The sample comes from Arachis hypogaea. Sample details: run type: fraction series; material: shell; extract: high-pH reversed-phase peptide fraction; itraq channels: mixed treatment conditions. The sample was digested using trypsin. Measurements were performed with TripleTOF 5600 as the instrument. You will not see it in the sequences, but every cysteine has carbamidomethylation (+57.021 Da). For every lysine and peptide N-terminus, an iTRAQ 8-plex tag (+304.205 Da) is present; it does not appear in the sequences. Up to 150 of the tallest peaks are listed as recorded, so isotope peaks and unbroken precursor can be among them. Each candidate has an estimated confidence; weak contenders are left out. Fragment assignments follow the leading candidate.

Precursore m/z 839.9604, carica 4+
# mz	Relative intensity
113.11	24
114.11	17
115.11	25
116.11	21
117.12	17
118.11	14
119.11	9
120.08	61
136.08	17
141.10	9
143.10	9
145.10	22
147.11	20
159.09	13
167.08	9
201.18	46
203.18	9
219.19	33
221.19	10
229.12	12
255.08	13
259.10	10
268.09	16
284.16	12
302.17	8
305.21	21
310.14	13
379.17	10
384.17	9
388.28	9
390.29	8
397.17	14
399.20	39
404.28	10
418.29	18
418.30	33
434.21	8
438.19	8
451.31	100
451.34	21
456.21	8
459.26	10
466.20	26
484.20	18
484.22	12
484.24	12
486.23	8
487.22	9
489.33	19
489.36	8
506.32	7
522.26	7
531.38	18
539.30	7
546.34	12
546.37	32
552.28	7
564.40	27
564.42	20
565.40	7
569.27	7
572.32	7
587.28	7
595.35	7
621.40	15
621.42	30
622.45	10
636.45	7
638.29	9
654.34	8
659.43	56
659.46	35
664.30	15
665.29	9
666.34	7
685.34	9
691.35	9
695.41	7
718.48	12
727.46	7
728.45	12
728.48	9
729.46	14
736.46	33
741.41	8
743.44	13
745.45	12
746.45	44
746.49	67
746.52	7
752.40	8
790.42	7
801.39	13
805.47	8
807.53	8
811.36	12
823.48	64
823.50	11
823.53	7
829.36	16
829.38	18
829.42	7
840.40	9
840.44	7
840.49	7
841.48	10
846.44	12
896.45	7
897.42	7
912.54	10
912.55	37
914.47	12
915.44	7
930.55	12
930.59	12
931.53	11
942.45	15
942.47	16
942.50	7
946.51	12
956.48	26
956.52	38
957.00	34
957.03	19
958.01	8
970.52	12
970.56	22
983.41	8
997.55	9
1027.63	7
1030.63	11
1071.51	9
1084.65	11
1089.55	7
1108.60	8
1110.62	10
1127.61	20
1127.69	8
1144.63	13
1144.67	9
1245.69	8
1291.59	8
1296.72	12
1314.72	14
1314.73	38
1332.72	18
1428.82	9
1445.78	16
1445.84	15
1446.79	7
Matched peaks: [(451.31, "y1"), (564.40, "y2"), (621.42, "y3"), (736.46, "y4"), (823.48, "y5"), (970.56, "y6"), (1428.82, "y10"), (956.52, "y15++"), (418.30, "b1"), (489.33, "b2"), (546.37, "b3"), (659.43, "b4"), (746.49, "b5"), (930.55, "b7"), (1144.67, "b9"), (1245.69, "b10"), (1332.72, "b11"), (1445.84, "b12"), (805.47, "y5-H2O"), (1314.73, "y9-NH3"), (728.45, "b5-H2O"), (912.54, "b7-H2O"), (1314.72, "b11-H2O"), (718.48, "a5"), (302.17, "internal-TSL"), (459.26, "internal-PTFL"), (484.20, "internal-PPDSS"), (305.21, "intact tag"), (113.11, "tag reporter"), (114.11, "tag reporter"), (115.11, "tag reporter"), (116.11, "tag reporter"), (117.12, "tag reporter"), (118.11, "tag reporter"), (119.11, "tag reporter"), (565.40, "y2 M+1"), (957.03, "y15++ M+1")]
Best match: LAGISPSVDTSLPPDSSPTFLFSN(deam)GLK, near certain
Elemental formula: C138[13C]14H242N34[15N]2O48 | Calculated monoisotopic mass: 3355.8013 Da | Precursor mass error: +3.3 ppm | Matched intensity: 38% | Bonds covered: 17 of 26 | Neutral mass: 3355.812 Da | Stretches of unproven order: P6-S7, V8-D9, P13-S17, P18-L21